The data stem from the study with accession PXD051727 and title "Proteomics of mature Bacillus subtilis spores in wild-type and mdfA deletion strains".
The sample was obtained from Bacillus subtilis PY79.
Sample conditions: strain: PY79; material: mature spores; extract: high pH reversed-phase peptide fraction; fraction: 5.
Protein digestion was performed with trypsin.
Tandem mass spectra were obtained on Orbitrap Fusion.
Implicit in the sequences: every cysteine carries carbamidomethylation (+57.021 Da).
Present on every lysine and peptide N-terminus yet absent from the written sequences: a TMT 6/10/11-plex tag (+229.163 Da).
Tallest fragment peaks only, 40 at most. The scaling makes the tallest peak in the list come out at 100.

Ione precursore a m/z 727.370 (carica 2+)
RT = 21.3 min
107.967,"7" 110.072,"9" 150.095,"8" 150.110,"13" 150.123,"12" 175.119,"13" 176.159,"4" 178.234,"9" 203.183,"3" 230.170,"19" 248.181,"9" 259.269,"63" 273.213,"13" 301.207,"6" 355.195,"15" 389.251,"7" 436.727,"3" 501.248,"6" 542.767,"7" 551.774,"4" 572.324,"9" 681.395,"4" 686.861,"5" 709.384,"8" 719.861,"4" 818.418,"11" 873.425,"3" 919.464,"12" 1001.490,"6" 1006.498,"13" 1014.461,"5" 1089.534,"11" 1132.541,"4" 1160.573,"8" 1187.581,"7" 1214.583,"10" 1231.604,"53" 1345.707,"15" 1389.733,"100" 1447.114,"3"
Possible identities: {"AM[Oxidation]STHYETLR": "99%"}
Modifications: oxidation on M2; Monoisotopic mass: 1452.7234 Da; Share of listed intensity explained: 26%; Backbone bonds with an ion: 6 of 9; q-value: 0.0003; Source protein: Putative Rieske 2Fe-2S iron-sulfur protein YhfW (yhfW, O07622); Measured neutral mass: 1452.725 Da
Marked peaks:
230.170  tag ion
175.119  y1
1006.498  y8
273.213  a1
919.464  y7
1089.534  y9-CH4SO
818.418  y6
110.072  Imm-H
572.324  b4-CH4SO
709.384  b5-CH4SO
389.251  y3
301.207  b1
1001.490  b7-CH4SO